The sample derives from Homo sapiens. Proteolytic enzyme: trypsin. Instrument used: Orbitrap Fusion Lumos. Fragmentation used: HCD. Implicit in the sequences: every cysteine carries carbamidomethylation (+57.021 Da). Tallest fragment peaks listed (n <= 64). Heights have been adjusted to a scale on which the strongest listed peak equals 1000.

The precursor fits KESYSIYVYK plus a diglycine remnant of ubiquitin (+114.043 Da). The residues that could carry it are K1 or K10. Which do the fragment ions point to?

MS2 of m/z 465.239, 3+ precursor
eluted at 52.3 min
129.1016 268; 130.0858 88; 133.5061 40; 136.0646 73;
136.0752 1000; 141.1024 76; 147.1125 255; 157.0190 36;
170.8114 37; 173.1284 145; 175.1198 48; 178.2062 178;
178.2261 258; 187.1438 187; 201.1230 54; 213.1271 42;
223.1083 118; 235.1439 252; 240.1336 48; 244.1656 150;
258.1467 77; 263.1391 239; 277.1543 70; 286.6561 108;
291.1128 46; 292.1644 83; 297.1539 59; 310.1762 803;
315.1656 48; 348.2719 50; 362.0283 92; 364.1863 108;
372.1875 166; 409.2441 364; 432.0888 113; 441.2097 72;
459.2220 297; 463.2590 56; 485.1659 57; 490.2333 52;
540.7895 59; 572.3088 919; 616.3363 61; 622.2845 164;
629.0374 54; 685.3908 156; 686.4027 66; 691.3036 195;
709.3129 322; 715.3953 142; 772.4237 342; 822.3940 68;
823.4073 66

With the modification on K1 there is a fit to y2 at 310.1762, y3 at 409.2441 and y4 at 572.3088; with it on K10 there is not. Site assignment: K1 (K[+114.0429]ESYSIYVYK).

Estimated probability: 99%
Identified fragments:
ion	m/z
y1-H2O	129.1016
y1-NH3	130.0858
imm. Y	136.0752
y1	147.1125
int(SI-CO)	173.1284
int(SI)	201.1230
int(YV-CO)	235.1439
int(YV)	263.1391
int(IY)	277.1543
y4 2+	286.6561
y2-H2O	292.1644
y2	310.1762
int(YSI)	364.1863
b2	372.1875
y3	409.2441
b3-H2O	441.2097
b3	459.2220
y4	572.3088
b4	622.2845
y5	685.3908
b5-H2O	691.3036
b5	709.3129
y6	772.4237
b6	822.3940